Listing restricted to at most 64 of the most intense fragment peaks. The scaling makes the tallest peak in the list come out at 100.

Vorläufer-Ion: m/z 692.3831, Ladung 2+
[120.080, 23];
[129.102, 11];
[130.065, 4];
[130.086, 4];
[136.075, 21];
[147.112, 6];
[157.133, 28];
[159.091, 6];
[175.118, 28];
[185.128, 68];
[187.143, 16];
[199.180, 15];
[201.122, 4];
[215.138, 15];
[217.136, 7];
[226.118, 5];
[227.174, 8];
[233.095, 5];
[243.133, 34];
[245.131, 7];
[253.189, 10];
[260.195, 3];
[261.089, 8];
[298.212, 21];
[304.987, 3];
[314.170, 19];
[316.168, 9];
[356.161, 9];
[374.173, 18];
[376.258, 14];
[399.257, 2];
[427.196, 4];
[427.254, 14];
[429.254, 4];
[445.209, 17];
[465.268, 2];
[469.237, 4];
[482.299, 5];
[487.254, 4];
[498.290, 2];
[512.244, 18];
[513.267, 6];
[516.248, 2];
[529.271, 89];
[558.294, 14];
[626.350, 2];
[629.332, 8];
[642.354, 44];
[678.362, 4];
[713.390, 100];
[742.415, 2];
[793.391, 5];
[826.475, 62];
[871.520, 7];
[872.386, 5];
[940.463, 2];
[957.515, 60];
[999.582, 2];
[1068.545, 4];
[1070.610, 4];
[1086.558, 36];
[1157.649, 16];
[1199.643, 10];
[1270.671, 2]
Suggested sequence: LALEMLALPQER
Probability: 99%
Mods: none
Molecular formula: C61H106N16O18S
Precursor mass error: -5.4 ppm
Share of listed intensity explained: 77%
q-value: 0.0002
Precursor neutral mass: 1382.752 Da
Fragment matches: a2 at 157.133, y1 at 175.118, b2 at 185.128, LE-CO internal at 215.138, ML-CO internal at 217.136, PQ internal at 226.118, EM-CO internal at 233.095, LE internal at 243.133, ML internal at 245.131, EM internal at 261.089, b3 at 298.212, ALE internal at 314.170, MLA internal at 316.168, LEM-H2O internal at 356.161, LEM internal at 374.173, a4 at 399.257, b4 at 427.254, MLAL internal at 429.254, ALEM internal at 445.209, LEML internal at 487.254, y4-NH3 at 512.244, y4 at 529.271, b5 at 558.294, y5 at 642.354, y6 at 713.390, b7 at 742.415, y7 at 826.475, y8 at 957.515, y9-H2O at 1068.545, y9 at 1086.558, y10 at 1199.643, y11 at 1270.671
Looks chimeric with: LLSAQDEILLLR (2+, m/z 692.41): b2 at 227.174, y7 at 871.520, y8 at 999.582, y9 at 1070.610, y10 at 1157.649

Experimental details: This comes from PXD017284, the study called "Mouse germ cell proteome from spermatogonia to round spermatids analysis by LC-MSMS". The sample comes from Mus musculus. Proteins were proteolysed with trypsin. The instrument in this experiment was Q Exactive HF; ions were fragmented by HCD.